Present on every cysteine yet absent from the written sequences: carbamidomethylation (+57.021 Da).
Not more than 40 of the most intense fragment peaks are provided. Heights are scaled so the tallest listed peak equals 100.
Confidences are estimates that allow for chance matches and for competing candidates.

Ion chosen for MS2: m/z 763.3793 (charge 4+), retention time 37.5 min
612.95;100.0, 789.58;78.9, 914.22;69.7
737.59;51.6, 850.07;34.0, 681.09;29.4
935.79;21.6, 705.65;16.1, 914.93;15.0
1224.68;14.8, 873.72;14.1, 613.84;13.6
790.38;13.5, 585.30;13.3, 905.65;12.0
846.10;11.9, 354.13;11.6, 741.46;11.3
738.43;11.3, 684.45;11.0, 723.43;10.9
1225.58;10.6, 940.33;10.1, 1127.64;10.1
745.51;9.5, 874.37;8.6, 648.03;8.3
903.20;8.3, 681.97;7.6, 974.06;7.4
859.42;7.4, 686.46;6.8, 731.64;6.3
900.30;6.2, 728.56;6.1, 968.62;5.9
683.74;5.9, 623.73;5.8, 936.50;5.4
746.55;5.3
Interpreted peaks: y(4) 585.30 | y(5) +V 684.45 | y(9) 1127.64 | y(10) +P 1224.68 | y(10)++ 612.95 | y(14)++ 789.58 | y(15)++ +I 846.10 | y(16)++ +N 903.20 | y(19)+++ +HIH 731.64 | y(23)+++ 873.72 | y(25)+++ +SI 940.33 | y(26)+++ +T 974.06 | b(8) 859.42 | b(12)++ 681.09 | b(13)++ +I 737.59 | b(17)++ 914.22 | b(13)-H2O++ 728.56 | b(16)++ or y(22)+++ 850.07 | y(10) isotope 1225.58
Sequences that fit:
- MTSIAHFAHIHNIPGAQPPSCVVSHWR (very high)
Mass error: -1.1 ppm | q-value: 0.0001 | Organism: Trypanosoma brucei

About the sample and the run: The origin of the sample is Trypanosoma brucei brucei TREU927. Experimental condition: strain: TREU927; material: affinity-purified mitoribosomal small subunit assembly intermediate. The sample was digested using trypsin. Acquisition was done on LTQ Orbitrap Elite. Fragment masses are of low resolution, good to about 0.5 m/z.